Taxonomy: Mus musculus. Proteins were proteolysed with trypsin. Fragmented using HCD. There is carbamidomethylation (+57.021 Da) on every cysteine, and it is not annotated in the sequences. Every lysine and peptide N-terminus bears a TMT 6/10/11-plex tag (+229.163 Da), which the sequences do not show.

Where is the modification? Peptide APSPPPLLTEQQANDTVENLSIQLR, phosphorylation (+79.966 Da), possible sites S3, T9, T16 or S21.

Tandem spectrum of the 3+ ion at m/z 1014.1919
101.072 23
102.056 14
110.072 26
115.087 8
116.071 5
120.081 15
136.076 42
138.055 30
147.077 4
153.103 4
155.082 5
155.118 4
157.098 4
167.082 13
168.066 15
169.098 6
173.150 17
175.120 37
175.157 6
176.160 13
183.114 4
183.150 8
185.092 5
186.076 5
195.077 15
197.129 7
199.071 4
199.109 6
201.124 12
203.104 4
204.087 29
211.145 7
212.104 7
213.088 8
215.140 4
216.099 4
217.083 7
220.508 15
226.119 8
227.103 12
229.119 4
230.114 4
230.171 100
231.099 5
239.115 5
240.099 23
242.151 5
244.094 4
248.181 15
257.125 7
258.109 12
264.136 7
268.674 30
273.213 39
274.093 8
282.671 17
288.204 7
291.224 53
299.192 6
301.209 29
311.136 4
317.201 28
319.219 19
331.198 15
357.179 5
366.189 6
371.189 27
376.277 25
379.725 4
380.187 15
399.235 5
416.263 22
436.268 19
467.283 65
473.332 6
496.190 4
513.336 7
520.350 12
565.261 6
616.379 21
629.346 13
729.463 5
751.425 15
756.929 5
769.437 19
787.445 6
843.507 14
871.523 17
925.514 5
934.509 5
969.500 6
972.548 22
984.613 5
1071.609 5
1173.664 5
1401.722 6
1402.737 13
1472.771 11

The assignment to S3 agrees with b3 at 565.261 and b7 at 969.500, while the assignment to T9 does not. Putting the modification on S3 matches b3 at 565.261, y12 at 1401.722 and y13 at 1472.771; putting it on T16 does not. Ion evidence (y5 at 616.379, y7 at 843.507 and y8 at 972.548) fits S3, not S21. The modification resides on S3; written in full, APS[Phospho]PPPLLTEQQANDTVENLSIQLR.

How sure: very high, 99%
Peaks accounted for: 101.072: imm Q; 102.056: imm E; 175.120: y1; 230.171: cleaved tag; 273.213: a1; 288.204: y2; 301.209: b1; 357.179: int(ENL); 399.235: y3-NH3; 416.263: y3; 467.283: b3-H3PO4; 565.261: b3; 616.379: y5; 729.463: y6; 843.507: y7; 871.523: b7-H3PO4; 969.500: b7; 972.548: y8; 984.613: b8-H3PO4; 1071.609: y9; 1401.722: y12; 1472.771: y13